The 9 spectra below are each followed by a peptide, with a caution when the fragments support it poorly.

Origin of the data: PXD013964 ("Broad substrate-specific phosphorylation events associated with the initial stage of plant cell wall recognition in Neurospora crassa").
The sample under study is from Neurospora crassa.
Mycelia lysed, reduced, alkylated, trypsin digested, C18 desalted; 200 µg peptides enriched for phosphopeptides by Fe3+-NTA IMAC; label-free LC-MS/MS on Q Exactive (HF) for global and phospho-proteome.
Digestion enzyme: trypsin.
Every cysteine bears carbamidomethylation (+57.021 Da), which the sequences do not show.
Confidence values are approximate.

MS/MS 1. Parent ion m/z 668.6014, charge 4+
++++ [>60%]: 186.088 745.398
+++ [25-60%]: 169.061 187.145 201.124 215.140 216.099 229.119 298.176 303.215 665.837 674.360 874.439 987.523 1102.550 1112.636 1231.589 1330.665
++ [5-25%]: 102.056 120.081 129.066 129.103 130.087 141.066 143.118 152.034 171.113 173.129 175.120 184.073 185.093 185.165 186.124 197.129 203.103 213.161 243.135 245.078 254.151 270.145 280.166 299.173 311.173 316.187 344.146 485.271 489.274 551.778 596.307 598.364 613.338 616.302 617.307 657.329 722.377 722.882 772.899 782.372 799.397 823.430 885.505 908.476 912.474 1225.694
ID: GQLTNVEGLLTTIVEDLEAGQADRK picked at isotope +1 - 98%
Chemical formula: C113H192N32O42; Matched intensity: 83%; Backbone bonds with an ion: 17 of 24; Source protein: Zinc finger protein zpr1 (NCU08507, Q7SC94); Neutral mass: 2670.376 Da (M+1 peak)
Ions assigned:
- y2, 303.215
- y4, 489.274
- y6, 674.360
- y7, 745.398
- y8, 874.439
- y9, 987.523
- y10, 1102.550
- y10^2+, 551.778
- y11, 1231.589
- y11^2+, 616.302
- y12, 1330.665
- y12^2+, 665.837
- y13^2+, 722.377
- y14^2+, 772.899
- y15^2+, 823.430
- b2, 186.088
- b3, 299.173
- b6, 613.338
- b8, 799.397
- b9, 912.474
- y1-18, 129.103
- y1-17, 130.087
- y6-17, 657.329
- b2-17, 169.061
- b6-17, 596.307
- b8-17, 782.372
- int AG, 129.066
- int GL-28, 143.118
- int GL, 171.113
- int TT-18, 185.093
- int IV-28, 185.165
- int LT-28, 187.145
- int LT-18, 197.129
- int VE-28, 201.124
- int TT, 203.103
- int IV, 213.161
- int LT, 215.140
- int TN, 216.099
- int VE, 229.119
- int LE, 243.135
- int ED, 245.078
- int LTT-18, 298.176
- int LTT, 316.187
- int VED, 344.146
- imm E, 102.056
- y13^2+ 13C, 722.882

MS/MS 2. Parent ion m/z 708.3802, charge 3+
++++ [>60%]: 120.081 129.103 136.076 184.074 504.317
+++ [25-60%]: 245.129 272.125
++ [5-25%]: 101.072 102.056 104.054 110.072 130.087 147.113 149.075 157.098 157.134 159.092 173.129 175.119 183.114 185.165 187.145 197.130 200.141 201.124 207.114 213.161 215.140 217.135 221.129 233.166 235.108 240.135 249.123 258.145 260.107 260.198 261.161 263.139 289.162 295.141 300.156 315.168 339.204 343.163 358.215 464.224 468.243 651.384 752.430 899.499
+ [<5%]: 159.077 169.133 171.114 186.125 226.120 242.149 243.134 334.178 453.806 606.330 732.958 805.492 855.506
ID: GVDAIVYATGYLFTFPFLK picked at isotope +1 - 99%
Chemical formula: C106H152N20O26; Matched intensity: 62%; Backbone bonds with an ion: 9 of 18; Source protein: Flavin dependent monooxygenase (NCU03755, Q1K7B9); Neutral mass: 2122.119 Da (M+1 peak)
Ions assigned:
- y1, 147.113
- y2, 260.198
- y4, 504.317
- y5, 651.384
- y6, 752.430
- y7, 899.499
- b2, 157.098
- b3, 272.125
- b4, 343.163
- y1-17, 130.087
- a2, 129.103
- a4, 315.168
- int TG, 159.077
- int IV-28, 185.165
- int YA-28, 207.114
- int IV, 213.161
- int FP-28, 217.135
- int FT-28, 221.129
- int LF-28, 233.166
- int YA, 235.108
- int FP, 245.129
- int FT, 249.123
- int LF, 261.161
- int VY, 263.139
- int DAI, 300.156
- int VYA, 334.178
- int PFL, 358.215
- imm F, 120.081
- imm Y, 136.076

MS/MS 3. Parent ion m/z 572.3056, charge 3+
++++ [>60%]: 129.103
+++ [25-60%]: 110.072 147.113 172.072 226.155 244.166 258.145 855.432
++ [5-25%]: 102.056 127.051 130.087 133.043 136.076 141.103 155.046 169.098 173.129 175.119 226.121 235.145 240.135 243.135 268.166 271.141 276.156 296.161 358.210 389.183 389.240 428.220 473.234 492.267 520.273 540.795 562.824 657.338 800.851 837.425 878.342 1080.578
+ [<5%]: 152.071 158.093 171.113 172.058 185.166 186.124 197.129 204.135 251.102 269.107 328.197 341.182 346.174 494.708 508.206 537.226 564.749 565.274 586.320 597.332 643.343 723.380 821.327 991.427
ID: GNVYSIPKPTHGTASGK picked at isotope +1 - 99%
Chemical formula: C75H120N22O24; Matched intensity: 51%; Backbone bonds with an ion: 10 of 16; Source protein: 20S-pre-rRNA D-site endonuclease NOB1 (NCU08904, Q7S0A4); Neutral mass: 1713.895 Da (M+1 peak)
Ions assigned:
- y1, 147.113
- y2, 204.135
- y6, 520.273
- y7, 657.338
- y9, 855.432
- y9^2+, 428.220
- y10^2+, 492.267
- y11, 1080.578
- y11^2+, 540.795
- y12^2+, 597.332
- b2, 172.072
- b3, 271.141
- y1-18, 129.103
- y1-17, 130.087
- y2-18, 186.124
- y9-18, 837.425
- b2-17, 155.046
- int PTHGTA, 565.274
- imm H, 110.072
- imm Y, 136.076

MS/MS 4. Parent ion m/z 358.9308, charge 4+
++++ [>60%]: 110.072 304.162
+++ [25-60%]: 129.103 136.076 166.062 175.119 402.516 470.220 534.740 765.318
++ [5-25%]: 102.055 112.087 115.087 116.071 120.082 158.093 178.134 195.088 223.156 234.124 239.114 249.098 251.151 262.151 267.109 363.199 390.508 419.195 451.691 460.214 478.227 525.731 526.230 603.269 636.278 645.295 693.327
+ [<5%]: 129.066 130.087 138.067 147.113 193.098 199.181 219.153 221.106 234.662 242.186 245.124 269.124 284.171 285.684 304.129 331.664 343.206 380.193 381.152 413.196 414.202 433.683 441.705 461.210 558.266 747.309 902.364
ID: LIHEGGYSRDER picked at isotope +1 - 99%
Chemical formula: C60H94N20O21; Matched intensity: 65%; Backbone bonds with an ion: 9 of 11; Source protein: Guanine nucleotide-binding protein alpha-1 subunit (gna-1, Q05425); Neutral mass: 1431.694 Da (M+1 peak)
Ions assigned:
- y1, 175.119
- y2, 304.162
- y3, 419.195
- y5^2+, 331.664
- y6^2+, 413.196
- y7^2+, 441.705
- y8^2+, 470.220
- y9^2+, 534.740
- y10^2+, 603.269
- y10^3+, 402.516
- y1-17, 158.093
- y4-17, 558.266
- y5-17, 645.295
- y8-18^2+, 461.210
- y9-18^2+, 525.731
- y9-17^2+, 526.230
- a2, 199.181
- int IH-28, 223.156
- int HE-28, 239.114
- int HE-18, 249.098
- int IH, 251.151
- int HE, 267.109
- int IHE, 380.193
- int HEGG, 381.152
- imm E, 102.055
- imm H, 110.072
- imm R-17, 112.087
- imm Y, 136.076

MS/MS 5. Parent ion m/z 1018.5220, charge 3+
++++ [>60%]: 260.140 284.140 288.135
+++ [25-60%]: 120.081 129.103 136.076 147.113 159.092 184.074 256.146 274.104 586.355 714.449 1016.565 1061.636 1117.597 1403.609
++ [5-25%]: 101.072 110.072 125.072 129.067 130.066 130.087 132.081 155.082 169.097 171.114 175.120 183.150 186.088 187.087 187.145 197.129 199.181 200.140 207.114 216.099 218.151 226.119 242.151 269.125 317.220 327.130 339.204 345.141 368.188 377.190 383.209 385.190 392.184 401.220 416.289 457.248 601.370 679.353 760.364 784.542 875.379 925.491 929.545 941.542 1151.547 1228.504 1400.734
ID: TWLTYLDKNEPSGFPWTSSQLANVVAK picked at isotope +1 - 85%
Chemical formula: C141H210N34O42; Matched intensity: 54%; Backbone bonds with an ion: 9 of 26; Source protein: Nucleolar 27S pre-rRNA processing Urb2/Npa2 C-terminal domain-containing protein (NCU06496, Q7RYH9); Neutral mass: 3052.544 Da (M+1 peak)
Ions assigned:
- y1, 147.113
- y2, 218.151
- y3, 317.220
- y4, 416.289
- y6, 601.370
- y7, 714.449
- y9, 929.545
- b2, 288.135
- b3, 401.220
- y1-18, 129.103
- y1-17, 130.087
- y2-18, 200.140
- b3-18, 383.209
- a2, 260.140
- int VA, 171.114
- int AN, 186.088
- int SQ, 216.099
- int QL, 242.151
- int PW-28, 256.146
- int PW, 284.140
- int PWT, 385.190
- int YLD, 392.184
- imm Q, 101.072
- imm F, 120.081
- imm Y, 136.076
- imm W, 159.092

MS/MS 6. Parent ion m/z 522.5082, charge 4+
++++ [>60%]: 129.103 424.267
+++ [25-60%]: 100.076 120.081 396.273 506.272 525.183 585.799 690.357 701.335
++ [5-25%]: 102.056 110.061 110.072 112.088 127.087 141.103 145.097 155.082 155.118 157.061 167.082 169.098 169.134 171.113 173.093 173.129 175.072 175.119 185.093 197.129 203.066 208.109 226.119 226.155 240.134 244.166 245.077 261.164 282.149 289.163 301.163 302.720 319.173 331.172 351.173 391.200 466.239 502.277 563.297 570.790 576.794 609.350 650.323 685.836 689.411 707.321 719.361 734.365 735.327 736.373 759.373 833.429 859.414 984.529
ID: RGPLPPAEPTEQIRDSS(ph)R picked at isotope +1 - 55%; else RGPLPPAEPTEQIRDS(ph)SR picked at isotope +1 - 20%; else RGPLPPAEPT(ph)EQIRDSSR picked at isotope +1 - 15%
Source protein: Translation initiation factor 4B (NCU00457, Q7RXY7); Neutral mass: 2086.004 Da (M+1 peak)
Ions assigned, assuming the first:
- y1, 175.119
- b4, 424.267
- b5^2+, 261.164
- b7, 689.411
- y3-98, 331.172
- y10-98^2+, 585.799
- y11-98^2+, 650.323
- y12-98^2+, 685.836
- y13-98^2+, 734.365
- a4, 396.273
- imm E, 102.056
- imm R-17, 112.088

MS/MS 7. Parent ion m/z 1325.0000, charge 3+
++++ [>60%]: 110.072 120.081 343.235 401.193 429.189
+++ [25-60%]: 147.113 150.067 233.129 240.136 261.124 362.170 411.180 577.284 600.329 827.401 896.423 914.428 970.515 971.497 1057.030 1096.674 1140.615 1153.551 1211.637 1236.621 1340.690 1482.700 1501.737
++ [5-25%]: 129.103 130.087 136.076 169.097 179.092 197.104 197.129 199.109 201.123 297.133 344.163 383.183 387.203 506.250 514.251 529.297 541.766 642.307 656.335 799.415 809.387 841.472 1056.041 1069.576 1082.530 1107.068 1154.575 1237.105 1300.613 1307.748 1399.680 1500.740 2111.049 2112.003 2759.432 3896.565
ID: GFSHPTTVSPAAFVTPYTPLTSDEKEAAVEIQAGEPVK picked at isotope +1 - 99%
Chemical formula: C179H275N43O59; Matched intensity: 79%; Backbone bonds with an ion: 21 of 37; Source protein: Curved DNA-binding protein (NCU00422, U9W548); Neutral mass: 3971.978 Da (M+1 peak)
Ions assigned:
- y1, 147.113
- y3, 343.235
- y5, 529.297
- y6, 600.329
- y8, 841.472
- y9, 970.515
- y10, 1069.576
- y11, 1140.615
- y12, 1211.637
- y13, 1340.690
- y20, 2111.049
- y20^2+, 1056.041
- y23^2+, 1236.621
- b4, 429.189
- b8, 827.401
- b9, 914.428
- b10^2+, 506.250
- b11, 1082.530
- b11^2+, 541.766
- b12, 1153.551
- b12^2+, 577.284
- b13, 1300.613
- b14, 1399.680
- b15, 1500.740
- b16^2+, 799.415
- b29^2+, 1501.737
- y1-18, 129.103
- y1-17, 130.087
- b4-18, 411.180
- b8-18, 809.387
- b9-18, 896.423
- b15-18, 1482.700
- a4, 401.193
- int PA, 169.097
- int PV, 197.129
- int TV, 201.123
- int PY-28, 233.129
- int PY, 261.124
- int TPY, 362.170
- int PAAF, 387.203
- int PLTSD, 514.251
- imm H, 110.072
- imm F, 120.081
- imm Y, 136.076

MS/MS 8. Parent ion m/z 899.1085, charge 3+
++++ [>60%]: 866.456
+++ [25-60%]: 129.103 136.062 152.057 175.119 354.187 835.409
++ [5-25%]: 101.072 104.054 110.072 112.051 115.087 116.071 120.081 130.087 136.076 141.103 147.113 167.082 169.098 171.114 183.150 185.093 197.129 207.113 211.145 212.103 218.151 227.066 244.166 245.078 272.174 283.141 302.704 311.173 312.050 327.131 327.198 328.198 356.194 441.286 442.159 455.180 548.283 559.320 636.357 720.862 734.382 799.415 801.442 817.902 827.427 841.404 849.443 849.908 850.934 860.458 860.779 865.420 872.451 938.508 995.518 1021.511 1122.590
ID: LVSTPKVETPST(ph)PANAGVMSVSGSAAR picked at isotope +1 - 15%; else LVSTPKVET(ph)PSTPANAGVMSVSGSAAR picked at isotope +1 - 15%; else RNT(ph)ATSSVPSSGITSSSSAALPPQRR - 15%; else LVST(ph)PKVETPSTPANAGVMSVSGSAAR picked at isotope +1 - 10%
Neutral mass: 2694.304 Da (M+1 peak)
Ions assigned, assuming the first:
- y1, 175.119
- y6, 548.283
- y8, 734.382
- y9, 865.420
- y11, 1021.511
- int PAN, 283.141
- imm M, 104.054

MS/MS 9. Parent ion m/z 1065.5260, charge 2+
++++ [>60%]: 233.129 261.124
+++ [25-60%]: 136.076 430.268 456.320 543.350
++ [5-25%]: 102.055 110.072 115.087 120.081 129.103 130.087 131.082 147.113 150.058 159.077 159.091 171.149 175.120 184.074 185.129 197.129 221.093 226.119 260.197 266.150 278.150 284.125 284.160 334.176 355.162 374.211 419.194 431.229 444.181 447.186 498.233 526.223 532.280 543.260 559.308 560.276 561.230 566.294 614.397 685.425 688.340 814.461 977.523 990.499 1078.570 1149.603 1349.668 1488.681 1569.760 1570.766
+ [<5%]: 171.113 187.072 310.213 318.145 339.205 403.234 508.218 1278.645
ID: GEPYLGYAEATYEAASPVLK picked at isotope +1 - 99%
Chemical formula: C98H145N21O32; Matched intensity: 42%; Backbone bonds with an ion: 16 of 19; Source protein: Phosphatidylserine decarboxylase proenzyme 1, mitochondrial (PSD1, Q1K800); Neutral mass: 2129.037 Da (M+1 peak)
Ions assigned:
- y1, 147.113
- y2, 260.197
- y4, 456.320
- y5, 543.350
- y6, 614.397
- y7, 685.425
- y8, 814.461
- y9, 977.523
- y10, 1078.570
- y11, 1149.603
- y12, 1278.645
- y13, 1349.668
- y15, 1569.760
- b2, 187.072
- b3, 284.125
- b4, 447.186
- b5, 560.276
- y1-18, 129.103
- y1-17, 130.087
- a2, 159.077
- a4, 419.194
- a5, 532.280
- int SPV-18, 266.150
- int SPV, 284.160
- int PVL, 310.213
- int YLG, 334.176
- int PYLG, 431.229
- imm E, 102.055
- imm Y, 136.076
- y15 13C, 1570.766